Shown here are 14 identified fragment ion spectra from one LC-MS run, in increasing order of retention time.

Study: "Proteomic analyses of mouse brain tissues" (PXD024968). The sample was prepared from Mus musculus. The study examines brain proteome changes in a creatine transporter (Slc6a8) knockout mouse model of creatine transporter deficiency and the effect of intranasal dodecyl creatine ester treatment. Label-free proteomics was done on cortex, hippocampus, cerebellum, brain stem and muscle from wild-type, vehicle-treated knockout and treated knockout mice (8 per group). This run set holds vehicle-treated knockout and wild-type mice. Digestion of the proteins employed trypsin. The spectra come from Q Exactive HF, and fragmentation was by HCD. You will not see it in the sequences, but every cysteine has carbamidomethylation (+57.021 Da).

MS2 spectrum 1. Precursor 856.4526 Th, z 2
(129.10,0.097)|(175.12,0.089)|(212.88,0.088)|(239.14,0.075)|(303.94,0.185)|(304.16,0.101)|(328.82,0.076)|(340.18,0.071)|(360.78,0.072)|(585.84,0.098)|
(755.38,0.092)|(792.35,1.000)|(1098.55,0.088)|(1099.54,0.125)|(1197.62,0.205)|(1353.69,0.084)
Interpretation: TKEGVVEITGKHEER
Confidence: 90%
Mods: none
Precursor error: +0.3 ppm
Matched intensity: 26%
Backbone bonds with an ion: 6 of 14
Protein match: Heat shock protein beta-1 (Hspb1, P14602)
Fragment matches:
- y1, 175.12
- y2, 304.16
- y6, 755.38
- y9, 1098.55
- y10, 1197.62
- y12, 1353.69

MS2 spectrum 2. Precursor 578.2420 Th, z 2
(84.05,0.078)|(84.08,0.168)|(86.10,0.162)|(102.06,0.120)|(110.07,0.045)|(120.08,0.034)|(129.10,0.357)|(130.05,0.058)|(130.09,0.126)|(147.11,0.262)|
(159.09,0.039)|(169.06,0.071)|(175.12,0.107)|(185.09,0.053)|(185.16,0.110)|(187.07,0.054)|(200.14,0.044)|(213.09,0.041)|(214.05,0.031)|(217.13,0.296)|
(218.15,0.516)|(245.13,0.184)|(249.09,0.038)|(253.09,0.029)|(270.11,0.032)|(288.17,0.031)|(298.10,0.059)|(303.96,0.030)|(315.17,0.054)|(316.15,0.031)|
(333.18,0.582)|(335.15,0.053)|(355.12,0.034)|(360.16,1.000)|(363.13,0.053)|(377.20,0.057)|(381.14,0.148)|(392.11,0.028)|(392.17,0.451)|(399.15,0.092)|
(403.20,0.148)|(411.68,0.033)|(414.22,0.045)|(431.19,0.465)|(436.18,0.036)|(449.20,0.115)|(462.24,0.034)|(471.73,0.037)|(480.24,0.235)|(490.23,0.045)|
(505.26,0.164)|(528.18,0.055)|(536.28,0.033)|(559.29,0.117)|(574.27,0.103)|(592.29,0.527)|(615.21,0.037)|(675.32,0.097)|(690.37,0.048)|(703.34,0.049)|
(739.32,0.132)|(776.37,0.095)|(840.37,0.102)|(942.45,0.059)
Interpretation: EGETM[+15.9949]SLGCR
Confidence: 99%
Mods: oxidation on M5
Precursor error: -0.1 ppm
Matched intensity: 31%
Backbone bonds with an ion: 8 of 9
Protein match: Myomesin-1 (Myom1, Q62234)
Fragment matches:
- imm. E-H2O, 84.05
- imm. L/I, 86.10
- a1, 102.06
- b2-H2O, 169.06
- y1, 175.12
- b2, 187.07
- b3-H2O, 298.10
- y2, 335.15
- y3, 392.17
- b4-H2O, 399.15
- y7-H2O++, 411.68
- int(TM[+15.9949]SL), 449.20
- y4, 505.26
- y5-H2O, 574.27
- y5, 592.29
- y6-CH4SO, 675.32
- y6, 739.32
- y7-CH4SO, 776.37
- y7, 840.37

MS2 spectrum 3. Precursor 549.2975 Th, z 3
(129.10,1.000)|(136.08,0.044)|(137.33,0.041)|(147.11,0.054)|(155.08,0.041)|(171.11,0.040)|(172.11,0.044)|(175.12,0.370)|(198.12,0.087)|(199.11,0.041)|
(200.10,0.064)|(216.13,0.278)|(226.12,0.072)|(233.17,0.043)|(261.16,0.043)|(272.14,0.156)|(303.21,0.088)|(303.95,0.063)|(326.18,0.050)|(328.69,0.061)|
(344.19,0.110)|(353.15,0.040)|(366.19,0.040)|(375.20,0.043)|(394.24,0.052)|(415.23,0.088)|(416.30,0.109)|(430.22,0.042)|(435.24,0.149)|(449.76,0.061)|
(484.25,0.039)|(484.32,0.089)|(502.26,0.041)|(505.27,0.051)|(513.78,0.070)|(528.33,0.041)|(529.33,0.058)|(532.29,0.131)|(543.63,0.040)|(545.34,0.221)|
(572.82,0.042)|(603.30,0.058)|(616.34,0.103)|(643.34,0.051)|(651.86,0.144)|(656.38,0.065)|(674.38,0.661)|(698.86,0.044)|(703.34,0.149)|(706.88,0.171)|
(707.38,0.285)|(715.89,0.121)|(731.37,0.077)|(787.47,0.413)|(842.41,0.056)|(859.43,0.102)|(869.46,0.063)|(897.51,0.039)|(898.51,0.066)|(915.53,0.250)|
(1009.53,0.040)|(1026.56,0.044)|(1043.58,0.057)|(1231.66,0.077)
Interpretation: SKQASTQQIEELKR
Confidence: 90%
Mods: none
Precursor error: -5.4 ppm
Matched intensity: 65%
Backbone bonds with an ion: 12 of 13
Protein match: Myosin-8 (Myh8, P13542)
Fragment matches:
- int(QA-CO), 172.11
- y1, 175.12
- b2-H2O, 198.12
- b2-NH3, 199.11
- int(QA), 200.10
- b2, 216.13
- y2, 303.21
- b3-H2O, 326.18
- y5-H2O++, 328.69
- b3, 344.19
- b7++, 366.19
- y6++, 394.24
- b4, 415.23
- y3, 416.30
- b8++, 430.22
- y7-NH3++, 449.76
- b5-H2O, 484.25
- b5, 502.26
- y8-NH3++, 513.78
- precursor-NH3+++, 543.63
- y4, 545.34
- y9++, 572.82
- b6, 603.30
- y10++, 616.34
- y11-NH3++, 643.34
- y11++, 651.86
- y5-H2O, 656.38
- y5, 674.38
- y12-H2O++, 706.88
- y12-NH3++, 707.38
- y12++, 715.89
- b7, 731.37
- y6, 787.47
- b8, 859.43
- y7-H2O, 897.51
- y7-NH3, 898.51
- y7, 915.53
- y8-NH3, 1026.56
- y8, 1043.58
- y10, 1231.66

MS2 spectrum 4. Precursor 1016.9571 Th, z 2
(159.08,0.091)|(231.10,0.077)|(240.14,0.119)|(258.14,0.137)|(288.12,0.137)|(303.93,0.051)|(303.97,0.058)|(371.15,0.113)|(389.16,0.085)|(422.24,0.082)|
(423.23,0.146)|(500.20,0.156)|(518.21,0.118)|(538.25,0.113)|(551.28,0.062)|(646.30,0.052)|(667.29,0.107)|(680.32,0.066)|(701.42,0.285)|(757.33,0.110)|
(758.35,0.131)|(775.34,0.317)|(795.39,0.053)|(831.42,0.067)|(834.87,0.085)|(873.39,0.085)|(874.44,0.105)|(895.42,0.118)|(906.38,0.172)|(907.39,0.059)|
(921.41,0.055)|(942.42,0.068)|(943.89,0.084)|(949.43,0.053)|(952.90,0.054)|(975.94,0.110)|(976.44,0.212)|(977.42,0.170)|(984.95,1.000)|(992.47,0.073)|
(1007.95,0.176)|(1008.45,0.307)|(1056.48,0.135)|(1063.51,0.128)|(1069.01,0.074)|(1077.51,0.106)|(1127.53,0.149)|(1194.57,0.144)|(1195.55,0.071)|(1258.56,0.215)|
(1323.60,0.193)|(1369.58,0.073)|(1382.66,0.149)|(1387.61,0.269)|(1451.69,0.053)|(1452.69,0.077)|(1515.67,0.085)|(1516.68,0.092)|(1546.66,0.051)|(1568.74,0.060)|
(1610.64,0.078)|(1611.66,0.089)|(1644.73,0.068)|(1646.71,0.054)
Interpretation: SAETEKEMATM[+15.9949]KEEFQK
Confidence: 90%
Mods: oxidation on M11
Precursor error: -6.5 ppm
Matched intensity: 58%
Backbone bonds with an ion: 12 of 16
Fragment matches:
- b2, 159.08
- int(ET), 231.10
- y2-NH3, 258.14
- b3, 288.12
- b4-H2O, 371.15
- b4, 389.16
- y3, 422.24
- b5-H2O, 500.20
- b5, 518.21
- y4, 551.28
- b6, 646.30
- y5, 680.32
- b7-H2O, 757.33
- y12++, 758.35
- b7, 775.34
- y14++, 873.39
- b8, 906.38
- b16++, 943.89
- b9, 977.42
- precursor-CH4SO++, 984.95
- precursor-H2O++, 1007.95
- precursor-NH3++, 1008.45
- y8, 1056.48
- y9, 1127.53
- y10, 1258.56
- y11-H2O, 1369.58
- y11, 1387.61
- b14, 1611.66
- y13, 1644.73

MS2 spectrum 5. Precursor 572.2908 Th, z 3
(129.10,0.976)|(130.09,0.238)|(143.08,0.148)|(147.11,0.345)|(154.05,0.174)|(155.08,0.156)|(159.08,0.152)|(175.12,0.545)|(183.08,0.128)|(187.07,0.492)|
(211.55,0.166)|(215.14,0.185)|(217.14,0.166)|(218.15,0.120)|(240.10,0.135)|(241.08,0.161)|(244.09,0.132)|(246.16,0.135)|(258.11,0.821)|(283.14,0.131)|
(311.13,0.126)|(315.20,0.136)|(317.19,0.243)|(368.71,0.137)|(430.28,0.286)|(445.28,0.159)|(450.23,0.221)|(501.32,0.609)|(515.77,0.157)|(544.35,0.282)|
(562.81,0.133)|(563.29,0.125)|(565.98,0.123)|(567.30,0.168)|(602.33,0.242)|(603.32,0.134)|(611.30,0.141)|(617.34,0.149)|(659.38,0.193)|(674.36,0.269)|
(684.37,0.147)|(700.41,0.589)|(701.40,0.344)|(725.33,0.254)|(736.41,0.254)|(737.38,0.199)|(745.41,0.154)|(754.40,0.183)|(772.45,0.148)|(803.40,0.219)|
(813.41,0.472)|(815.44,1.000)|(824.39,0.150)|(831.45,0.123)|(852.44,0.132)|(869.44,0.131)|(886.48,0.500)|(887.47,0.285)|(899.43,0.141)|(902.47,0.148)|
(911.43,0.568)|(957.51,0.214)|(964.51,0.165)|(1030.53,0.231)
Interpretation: VRELEGEVENEQKR
Confidence: 90%
Mods: none
Precursor error: -8.2 ppm
Matched intensity: 11%
Backbone bonds with an ion: 5 of 13
Fragment matches:
- y1, 175.12
- y5, 674.36
- b6, 684.37
- y6, 803.40
- b7, 813.41
- y7, 902.47

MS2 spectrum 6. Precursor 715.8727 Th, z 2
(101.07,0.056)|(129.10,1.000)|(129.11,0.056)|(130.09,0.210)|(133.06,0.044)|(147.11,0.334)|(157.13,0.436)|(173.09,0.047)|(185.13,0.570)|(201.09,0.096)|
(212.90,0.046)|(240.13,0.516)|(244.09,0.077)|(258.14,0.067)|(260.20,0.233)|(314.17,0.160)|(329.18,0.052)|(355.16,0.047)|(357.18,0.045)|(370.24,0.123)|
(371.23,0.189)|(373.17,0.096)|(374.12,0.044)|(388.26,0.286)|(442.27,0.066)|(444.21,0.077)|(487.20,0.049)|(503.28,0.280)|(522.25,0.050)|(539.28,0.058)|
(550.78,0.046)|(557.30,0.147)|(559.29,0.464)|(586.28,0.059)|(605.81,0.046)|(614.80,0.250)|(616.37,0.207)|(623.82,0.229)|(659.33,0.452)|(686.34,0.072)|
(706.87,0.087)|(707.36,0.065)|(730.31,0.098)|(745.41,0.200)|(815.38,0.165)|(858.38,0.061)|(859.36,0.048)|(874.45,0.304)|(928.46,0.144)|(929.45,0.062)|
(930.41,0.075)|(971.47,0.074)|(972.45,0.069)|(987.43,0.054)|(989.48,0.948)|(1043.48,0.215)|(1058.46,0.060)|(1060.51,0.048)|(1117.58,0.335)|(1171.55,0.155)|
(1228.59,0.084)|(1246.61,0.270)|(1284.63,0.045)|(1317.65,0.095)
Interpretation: IAEKDEEIDQLK
Confidence: 99%
Mods: none
Precursor error: +0.6 ppm
Matched intensity: 93%
Backbone bonds with an ion: 11 of 11
Fragment matches:
- imm. Q, 101.07
- y1-H2O, 129.10
- y1-NH3, 130.09
- y1, 147.11
- a2, 157.13
- int(AE-CO), 173.09
- b2, 185.13
- int(AE), 201.09
- int(EK-H2O), 240.13
- int(DQ), 244.09
- int(EK), 258.14
- y2, 260.20
- b3, 314.17
- int(AEK), 329.18
- int(EKD-H2O), 355.16
- int(IDQ), 357.18
- y3-H2O, 370.24
- y3-NH3, 371.23
- int(EKD), 373.17
- int(DEE), 374.12
- y3, 388.26
- b4, 442.27
- int(AEKD), 444.21
- y4, 503.28
- b9++, 522.25
- b5-H2O, 539.28
- y9-NH3++, 550.78
- b5, 557.30
- y9++, 559.29
- b10++, 586.28
- y10-H2O++, 614.80
- y5, 616.37
- y10++, 623.82
- y11++, 659.33
- b6, 686.34
- precursor-H2O++, 706.87
- precursor-NH3++, 707.36
- y6, 745.41
- b7, 815.38
- y7, 874.45
- b8, 928.46
- y8-H2O, 971.47
- y8-NH3, 972.45
- y8, 989.48
- b9, 1043.48
- y9, 1117.58
- b10, 1171.55
- y10-H2O, 1228.59
- y10, 1246.61
- b11, 1284.63
- y11, 1317.65

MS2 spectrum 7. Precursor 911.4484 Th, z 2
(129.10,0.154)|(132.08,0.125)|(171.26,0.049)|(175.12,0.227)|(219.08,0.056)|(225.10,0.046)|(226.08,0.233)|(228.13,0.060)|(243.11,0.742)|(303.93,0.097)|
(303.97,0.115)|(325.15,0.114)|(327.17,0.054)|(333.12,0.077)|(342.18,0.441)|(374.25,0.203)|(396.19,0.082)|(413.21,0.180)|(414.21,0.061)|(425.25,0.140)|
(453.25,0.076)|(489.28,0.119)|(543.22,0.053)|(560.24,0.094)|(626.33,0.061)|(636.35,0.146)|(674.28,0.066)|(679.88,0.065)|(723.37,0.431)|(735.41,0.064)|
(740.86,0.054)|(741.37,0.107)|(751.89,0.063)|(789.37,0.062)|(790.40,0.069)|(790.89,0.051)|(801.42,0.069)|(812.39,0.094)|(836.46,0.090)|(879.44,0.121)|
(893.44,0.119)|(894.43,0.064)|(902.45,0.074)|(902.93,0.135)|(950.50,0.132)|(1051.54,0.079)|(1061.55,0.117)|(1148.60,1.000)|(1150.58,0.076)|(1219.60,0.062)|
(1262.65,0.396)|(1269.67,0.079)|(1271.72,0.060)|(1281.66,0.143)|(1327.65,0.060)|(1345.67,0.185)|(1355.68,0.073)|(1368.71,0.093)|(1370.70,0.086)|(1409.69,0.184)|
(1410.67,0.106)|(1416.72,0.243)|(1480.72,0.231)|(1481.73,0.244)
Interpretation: NQVAM[+15.9949]NPTNTVFDAKR
Confidence: 99%
Mods: oxidation on M5
Precursor error: -0.9 ppm
Matched intensity: 64%
Backbone bonds with an ion: 13 of 15
Protein match: Heat shock cognate 71 kDa protein (Hspa8, P63017)
Fragment matches:
- y1, 175.12
- int(AM[+15.9949]), 219.08
- b2-H2O, 225.10
- b2-NH3, 226.08
- int(QV), 228.13
- b2, 243.11
- b3-NH3, 325.15
- int(AM[+15.9949]N), 333.12
- b3, 342.18
- y3, 374.25
- b4-NH3, 396.19
- b4, 413.21
- y4, 489.28
- b5-NH3, 543.22
- b5, 560.24
- y5, 636.35
- b6, 674.28
- y6, 735.41
- y13++, 740.86
- y14++, 790.40
- y7, 836.46
- precursor-H2O++, 902.45
- precursor-NH3++, 902.93
- y8, 950.50
- y9, 1051.54
- y10, 1148.60
- y11, 1262.65
- y12, 1409.69
- y13-CH4SO, 1416.72
- y13, 1480.72
- y13 isotope, 1481.73

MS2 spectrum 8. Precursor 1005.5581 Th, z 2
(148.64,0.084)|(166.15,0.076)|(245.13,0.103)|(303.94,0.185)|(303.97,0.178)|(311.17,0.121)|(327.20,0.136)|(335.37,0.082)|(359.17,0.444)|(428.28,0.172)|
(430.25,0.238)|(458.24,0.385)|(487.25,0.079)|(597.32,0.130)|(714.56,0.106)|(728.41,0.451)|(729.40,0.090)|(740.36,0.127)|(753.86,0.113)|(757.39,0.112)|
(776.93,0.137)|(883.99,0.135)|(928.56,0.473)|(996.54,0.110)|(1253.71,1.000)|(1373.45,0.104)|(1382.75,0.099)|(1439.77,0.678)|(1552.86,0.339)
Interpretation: IMNVIGEPIDERGPIKTK
Confidence: 90%
Mods: none
Precursor error: +1.8 ppm
Matched intensity: 69%
Backbone bonds with an ion: 7 of 17
Protein match: ATP synthase F(1) complex catalytic subunit beta, mitochondrial (Atp5f1b, P56480)
Fragment matches:
- b2, 245.13
- int(NVI), 327.20
- b3, 359.17
- a4, 430.25
- b4, 458.24
- a7, 729.40
- b7-NH3, 740.36
- b7, 757.39
- y14++, 776.93
- y8, 928.56
- precursor-H2O++, 996.54
- y11, 1253.71
- y12, 1382.75
- y13, 1439.77
- y14, 1552.86

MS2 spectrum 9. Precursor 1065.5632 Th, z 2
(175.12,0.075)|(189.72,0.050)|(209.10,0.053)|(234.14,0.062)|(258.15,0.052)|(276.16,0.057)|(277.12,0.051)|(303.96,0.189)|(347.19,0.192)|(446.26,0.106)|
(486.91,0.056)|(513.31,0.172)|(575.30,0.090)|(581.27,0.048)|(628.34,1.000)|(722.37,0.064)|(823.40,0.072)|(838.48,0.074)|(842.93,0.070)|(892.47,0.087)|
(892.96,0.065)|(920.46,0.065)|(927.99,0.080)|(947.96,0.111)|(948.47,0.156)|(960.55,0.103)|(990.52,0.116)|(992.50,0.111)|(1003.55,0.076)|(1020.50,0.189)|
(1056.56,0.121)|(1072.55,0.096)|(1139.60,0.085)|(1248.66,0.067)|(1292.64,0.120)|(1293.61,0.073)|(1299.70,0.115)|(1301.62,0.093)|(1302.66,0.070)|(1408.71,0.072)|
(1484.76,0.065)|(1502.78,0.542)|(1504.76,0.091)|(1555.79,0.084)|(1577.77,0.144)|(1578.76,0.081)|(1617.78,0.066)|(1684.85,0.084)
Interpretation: LRKDDPIGNLNTAFEVAEK
Confidence: 99%
Mods: none
Precursor error: +0.1 ppm
Matched intensity: 56%
Backbone bonds with an ion: 9 of 18
Protein match: Alpha-actinin-3 (Actn3, O88990)
Fragment matches:
- y2-H2O, 258.15
- y2, 276.16
- int(FE), 277.12
- y3, 347.19
- y4, 446.26
- b4, 513.31
- y5, 575.30
- b5, 628.34
- y6, 722.37
- b7, 838.48
- b15++, 842.93
- b16++, 892.47
- b17++, 927.99
- b18++, 992.50
- precursor-H2O++, 1056.56
- y12, 1292.64
- y14-H2O, 1484.76
- y14, 1502.78
- b14, 1555.79
- b15, 1684.85

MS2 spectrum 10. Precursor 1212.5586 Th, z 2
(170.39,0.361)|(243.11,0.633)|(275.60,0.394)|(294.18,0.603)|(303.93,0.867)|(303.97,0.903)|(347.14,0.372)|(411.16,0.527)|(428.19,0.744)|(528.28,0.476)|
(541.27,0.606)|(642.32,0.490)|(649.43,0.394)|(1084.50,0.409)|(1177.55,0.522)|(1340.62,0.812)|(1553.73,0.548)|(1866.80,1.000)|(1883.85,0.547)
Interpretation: NANQIQSDNVYKDEYNSFFK
Confidence: 90%
Mods: none
Precursor error: -0.1 ppm
Matched intensity: 71%
Backbone bonds with an ion: 8 of 19
Protein match: Nebulin (Neb, A0A571BF58)
Fragment matches:
- int(NQ), 243.11
- y2, 294.18
- b4-NH3, 411.16
- b4, 428.19
- y4, 528.28
- b5, 541.27
- y5, 642.32
- b10, 1084.50
- y9, 1177.55
- y10, 1340.62
- y12, 1553.73
- y15-NH3, 1866.80
- y15, 1883.85

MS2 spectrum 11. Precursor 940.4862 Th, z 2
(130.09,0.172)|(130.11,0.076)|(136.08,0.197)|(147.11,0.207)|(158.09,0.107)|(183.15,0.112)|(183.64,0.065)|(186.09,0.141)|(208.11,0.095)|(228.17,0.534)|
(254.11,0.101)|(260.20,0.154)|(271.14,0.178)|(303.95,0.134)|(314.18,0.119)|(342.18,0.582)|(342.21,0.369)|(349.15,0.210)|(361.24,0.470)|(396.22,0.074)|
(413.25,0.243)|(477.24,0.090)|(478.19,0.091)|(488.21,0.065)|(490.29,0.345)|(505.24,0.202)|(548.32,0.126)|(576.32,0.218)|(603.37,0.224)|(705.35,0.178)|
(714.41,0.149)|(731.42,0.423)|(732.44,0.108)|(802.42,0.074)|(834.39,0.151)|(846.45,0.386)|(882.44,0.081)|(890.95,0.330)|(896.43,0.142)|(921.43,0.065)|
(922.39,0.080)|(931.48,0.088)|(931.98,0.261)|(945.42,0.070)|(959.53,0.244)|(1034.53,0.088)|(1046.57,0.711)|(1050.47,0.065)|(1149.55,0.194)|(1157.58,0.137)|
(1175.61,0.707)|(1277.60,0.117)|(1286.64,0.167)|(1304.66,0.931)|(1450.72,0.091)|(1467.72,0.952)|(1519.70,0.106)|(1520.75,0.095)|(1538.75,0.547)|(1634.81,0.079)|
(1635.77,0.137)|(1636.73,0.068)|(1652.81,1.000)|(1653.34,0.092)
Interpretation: VKNAYEESLDQLETLK
Confidence: 99%
Mods: none
Precursor error: +0.2 ppm
Matched intensity: 84%
Backbone bonds with an ion: 15 of 15
Protein match: Myosin-4 (Myh4, Q5SX39)
Fragment matches:
- y1-NH3, 130.09
- imm. Y, 136.08
- y1, 147.11
- int(NA-CO), 158.09
- int(NA), 186.09
- b2, 228.17
- y2, 260.20
- int(KNA), 314.18
- b3, 342.21
- int(NAY), 349.15
- y3, 361.24
- b4-NH3, 396.22
- b4, 413.25
- int(KNAY), 477.24
- y4, 490.29
- a5, 548.32
- b5, 576.32
- y5, 603.37
- b6, 705.35
- y6-NH3, 714.41
- y6, 731.42
- b7, 834.39
- y7, 846.45
- y15-NH3++, 882.44
- y15++, 890.95
- b8, 921.43
- precursor-H2O++, 931.48
- precursor-NH3++, 931.98
- y8, 959.53
- b9, 1034.53
- y9, 1046.57
- b10, 1149.55
- y10-H2O, 1157.58
- y10, 1175.61
- b11, 1277.60
- y11-H2O, 1286.64
- y11, 1304.66
- y12-NH3, 1450.72
- y12, 1467.72
- b13, 1519.70
- y13-H2O, 1520.75
- y13, 1538.75
- y14-H2O, 1634.81
- y14-NH3, 1635.77
- y14, 1652.81

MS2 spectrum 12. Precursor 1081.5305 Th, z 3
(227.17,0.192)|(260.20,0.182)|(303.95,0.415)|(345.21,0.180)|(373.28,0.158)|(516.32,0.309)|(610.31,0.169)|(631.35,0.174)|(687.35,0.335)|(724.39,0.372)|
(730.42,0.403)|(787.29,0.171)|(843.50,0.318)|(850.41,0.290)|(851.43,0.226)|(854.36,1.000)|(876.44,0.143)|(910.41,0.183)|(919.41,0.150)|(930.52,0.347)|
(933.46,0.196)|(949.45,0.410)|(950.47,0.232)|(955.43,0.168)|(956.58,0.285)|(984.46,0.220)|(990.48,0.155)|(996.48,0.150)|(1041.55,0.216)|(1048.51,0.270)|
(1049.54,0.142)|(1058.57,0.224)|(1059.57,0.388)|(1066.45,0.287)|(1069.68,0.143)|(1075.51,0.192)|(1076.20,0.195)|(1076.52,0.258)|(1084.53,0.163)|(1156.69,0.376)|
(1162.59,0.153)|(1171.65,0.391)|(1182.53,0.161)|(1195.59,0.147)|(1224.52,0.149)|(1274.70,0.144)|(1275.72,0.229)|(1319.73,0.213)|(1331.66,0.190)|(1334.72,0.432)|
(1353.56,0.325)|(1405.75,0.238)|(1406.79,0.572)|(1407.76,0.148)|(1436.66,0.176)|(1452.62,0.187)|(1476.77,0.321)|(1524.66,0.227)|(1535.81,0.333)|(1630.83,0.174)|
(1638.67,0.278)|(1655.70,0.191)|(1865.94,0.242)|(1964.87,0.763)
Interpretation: [-17.0265]-QREEQAEPDGTEVADKAAYLQGLNSADLLK
Confidence: 90%
Mods: cyclisation to pyroglutamate on the N-terminus
Precursor error: -1.3 ppm
Matched intensity: 29%
Backbone bonds with an ion: 13 of 29
Protein match: Myosin-2 (Myh2, G3UW82)
Fragment matches:
- y2, 260.20
- y3, 373.28
- b7, 854.36
- b17-H2O++, 910.41
- b17++, 919.41
- y9, 930.52
- y10-NH3, 1041.55
- y10, 1058.57
- b9, 1066.45
- precursor-H2O+++, 1075.51
- y11, 1171.65
- b11, 1224.52
- y12, 1334.72
- b12, 1353.56
- y13, 1405.75
- b13, 1452.62
- b15, 1638.67

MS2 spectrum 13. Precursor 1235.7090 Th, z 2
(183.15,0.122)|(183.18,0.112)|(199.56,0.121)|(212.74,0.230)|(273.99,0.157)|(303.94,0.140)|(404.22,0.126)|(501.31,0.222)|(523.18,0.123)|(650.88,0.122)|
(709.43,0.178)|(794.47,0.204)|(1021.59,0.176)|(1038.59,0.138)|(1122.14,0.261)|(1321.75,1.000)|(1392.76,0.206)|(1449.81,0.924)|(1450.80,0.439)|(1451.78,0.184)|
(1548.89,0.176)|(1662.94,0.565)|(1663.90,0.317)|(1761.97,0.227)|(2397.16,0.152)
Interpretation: NLPISALVNVGAPVSPAQAGLPTRK
Confidence: 90%
Mods: none
Precursor error: -1.3 ppm
Matched intensity: 58%
Backbone bonds with an ion: 8 of 24
Protein match: Nascent polypeptide-associated complex subunit alpha, muscle-specific form (Naca, P70670)
Fragment matches:
- y4, 501.31
- b7, 709.43
- b10, 1021.59
- y10, 1038.59
- y23++, 1122.14
- y13, 1321.75
- y15, 1449.81
- y16, 1548.89
- y17, 1662.94
- y18, 1761.97

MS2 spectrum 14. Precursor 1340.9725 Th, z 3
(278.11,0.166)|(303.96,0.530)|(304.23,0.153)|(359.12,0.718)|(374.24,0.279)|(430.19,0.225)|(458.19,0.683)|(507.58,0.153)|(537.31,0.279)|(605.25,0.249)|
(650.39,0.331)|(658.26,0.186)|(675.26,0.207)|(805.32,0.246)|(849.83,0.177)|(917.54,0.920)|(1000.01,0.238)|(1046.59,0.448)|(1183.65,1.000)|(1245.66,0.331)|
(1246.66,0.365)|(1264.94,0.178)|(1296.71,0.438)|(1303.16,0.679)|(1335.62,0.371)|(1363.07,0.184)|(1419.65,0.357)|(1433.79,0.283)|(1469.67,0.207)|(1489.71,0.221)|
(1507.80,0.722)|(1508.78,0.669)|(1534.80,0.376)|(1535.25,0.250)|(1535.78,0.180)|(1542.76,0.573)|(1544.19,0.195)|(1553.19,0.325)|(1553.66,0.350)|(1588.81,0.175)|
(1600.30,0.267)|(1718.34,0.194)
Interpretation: DDQVFSMNPPKYDKIEDMAMMTHLHEPAVLYNLK
Confidence: 90%
Mods: none
Precursor error: +0.7 ppm
Matched intensity: 53%
Backbone bonds with an ion: 13 of 33
Protein match: Myosin-4 (Myh4, Q5SX39)
Fragment matches:
- int(YN), 278.11
- b3, 359.12
- y3, 374.24
- a4, 430.19
- b4, 458.19
- y4, 537.31
- b5, 605.25
- y5, 650.39
- b6-NH3, 675.26
- b7-H2O, 805.32
- y8, 917.54
- y17++, 1000.01
- y9, 1046.59
- y10, 1183.65
- y11, 1296.71
- b23++, 1363.07
- b24++, 1419.65
- y12, 1433.79
- y26++, 1542.76
- b26-NH3++, 1544.19